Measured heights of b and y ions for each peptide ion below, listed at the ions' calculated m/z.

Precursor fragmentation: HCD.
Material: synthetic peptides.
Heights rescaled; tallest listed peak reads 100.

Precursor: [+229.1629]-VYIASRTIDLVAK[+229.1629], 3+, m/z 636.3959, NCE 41
<pre>
329.239 ... 53 (b1)
330.236 ... 6 (y4^2+)
376.276 ... 54 (y1)
447.313 ... 89 (y2)
460.282 ... 18 (b6^2+)
492.302 ... 36 (b2)
510.806 ... 7 (b7^2+)
546.381 ... 38 (y3)
567.348 ... 5 (b8^2+)
572.866 ... 2 (y8^2+)
605.386 ... 28 (b3)
616.382 ... 5 (y9^2+)
624.861 ... 100 (b9^2+)
651.901 ... 7 (y10^2+)
659.465 ... 68 (y4)
676.423 ... 25 (b4)
681.403 ... 10 (b10^2+)
708.443 ... 7 (y11^2+)
730.937 ... 8 (b11^2+)
763.455 ... 9 (b5)
766.456 ... 6 (b12^2+)
774.492 ... 20 (y5)
789.974 ... 18 (y12^2+)
887.576 ... 5 (y6)
988.624 ... 6 (y7)
1248.715 ... 4 (b9)
1361.799 ... 1 (b10)
</pre>

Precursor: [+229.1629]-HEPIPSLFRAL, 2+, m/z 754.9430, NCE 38
<pre>
132.102 ... 2 (y1)
203.139 ... 3 (y2)
359.240 ... 4 (y3)
367.229 ... 85 (b1)
402.234 ... 4 (b5^2+)
445.750 ... 7 (b6^2+)
496.272 ... 100 (b2)
502.292 ... 1 (b7^2+)
506.309 ... 5 (y4)
593.324 ... 10 (b3)
619.393 ... 4 (y5)
653.877 ... 21 (b9^2+)
689.396 ... 5 (b10^2+)
706.409 ... 44 (b4)
803.477 ... 28 (y7)
890.493 ... 6 (b6)
916.561 ... 2 (y8)
1003.577 ... 5 (b7)
1013.614 ... 98 (y9)
1142.657 ... 29 (y10)
1150.646 ... 2 (b8)
</pre>

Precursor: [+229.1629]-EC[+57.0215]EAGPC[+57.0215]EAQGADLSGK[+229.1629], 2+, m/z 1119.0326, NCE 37
<pre>
359.213 ... 48 (b1)
376.276 ... 30 (y1)
433.297 ... 54 (y2)
519.243 ... 37 (b2)
520.329 ... 61 (y3)
633.413 ... 97 (y4)
648.286 ... 100 (b3)
719.323 ... 75 (b4)
748.440 ... 27 (y5)
776.345 ... 61 (b5)
819.477 ... 17 (y6)
873.397 ... 4 (b6)
876.499 ... 59 (y7)
1004.557 ... 18 (y8)
1033.428 ... 12 (b7)
1075.594 ... 26 (y9)
1162.471 ... 28 (b8)
1204.637 ... 6 (y10)
1233.508 ... 15 (b9)
1361.566 ... 9 (b10)
1364.668 ... 3 (y11)
1418.588 ... 3 (b11)
1461.720 ... 9 (y12)
1489.625 ... 3 (b12)
1518.742 ... 11 (y13)
1589.779 ... 3 (y14)
1604.652 ... 11 (b13)
</pre>

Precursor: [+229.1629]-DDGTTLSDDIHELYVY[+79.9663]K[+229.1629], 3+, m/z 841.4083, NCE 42
<pre>
345.197 ... 17 (b1)
376.276 ... 100 (y1)
460.224 ... 33 (b2)
517.246 ... 8 (b3)
618.293 ... 18 (b4)
619.305 ... 40 (y2)
700.331 ... 12 (b11^2+)
718.374 ... 31 (y3)
719.341 ... 37 (b5)
764.852 ... 11 (b12^2+)
832.425 ... 19 (b6)
881.437 ... 34 (y4)
919.457 ... 5 (b7)
994.521 ... 21 (y5)
1034.484 ... 16 (b8)
1149.511 ... 94 (b9)
1262.595 ... 23 (b10)
</pre>

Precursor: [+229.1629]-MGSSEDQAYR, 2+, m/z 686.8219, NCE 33
<pre>
175.119 ... 50 (y1)
338.182 ... 10 (y2)
361.211 ... 25 (b1)
409.219 ... 5 (y3)
418.232 ... 6 (b2)
505.264 ... 8 (b3)
537.278 ... 100 (y4)
592.296 ... 8 (b4)
652.305 ... 16 (y5)
721.339 ... 19 (b5)
781.348 ... 4 (y6)
836.366 ... 90 (b6)
955.412 ... 5 (y8)
964.424 ... 19 (b7)
1012.433 ... 26 (y9)
1035.461 ... 26 (b8)
</pre>

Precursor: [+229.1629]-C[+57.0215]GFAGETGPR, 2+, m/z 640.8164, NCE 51
<pre>
175.119 ... 72 (y1)
272.172 ... 23 (y2)
329.193 ... 28 (y3)
390.201 ... 58 (b1)
430.241 ... 45 (y4)
447.222 ... 72 (b2)
559.283 ... 3 (y5)
594.291 ... 100 (b3)
616.305 ... 6 (y6)
665.328 ... 47 (b4)
687.342 ... 9 (y7)
722.349 ... 46 (b5)
834.410 ... 4 (y8)
851.392 ... 19 (b6)
891.432 ... 9 (y9)
952.440 ... 3 (b7)
</pre>

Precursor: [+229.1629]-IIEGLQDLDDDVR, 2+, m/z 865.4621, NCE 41
<pre>
175.119 ... 28 (y1)
274.187 ... 100 (y2)
343.254 ... 34 (b1)
389.214 ... 13 (y3)
456.338 ... 13 (b2)
504.241 ... 11 (y4)
585.381 ... 12 (b3)
619.268 ... 2 (y5)
642.402 ... 16 (b4)
732.352 ... 11 (y6)
755.486 ... 7 (b5)
847.379 ... 1 (y7)
883.545 ... 3 (b6)
998.572 ... 7 (b7)
1145.543 ... 4 (y10)
1274.586 ... 1 (y11)
1387.670 ... 2 (y12)
1456.737 ... 1 (b11)
</pre>

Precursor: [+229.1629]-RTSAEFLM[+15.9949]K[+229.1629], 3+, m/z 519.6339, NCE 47
<pre>
193.639 ... 6 (b1^2+)
244.163 ... 5 (b2^2+)
287.679 ... 12 (b3^2+)
323.198 ... 11 (b4^2+)
376.276 ... 61 (y1)
386.271 ... 11 (b1)
387.719 ... 100 (b5^2+)
461.253 ... 25 (b6^2+)
487.319 ... 4 (b2)
517.795 ... 7 (b7^2+)
523.311 ... 10 (y2)
574.351 ... 4 (b3)
636.395 ... 2 (y3)
645.388 ... 10 (b4)
774.431 ... 45 (b5)
921.499 ... 11 (b6)
1034.583 ... 2 (b7)
</pre>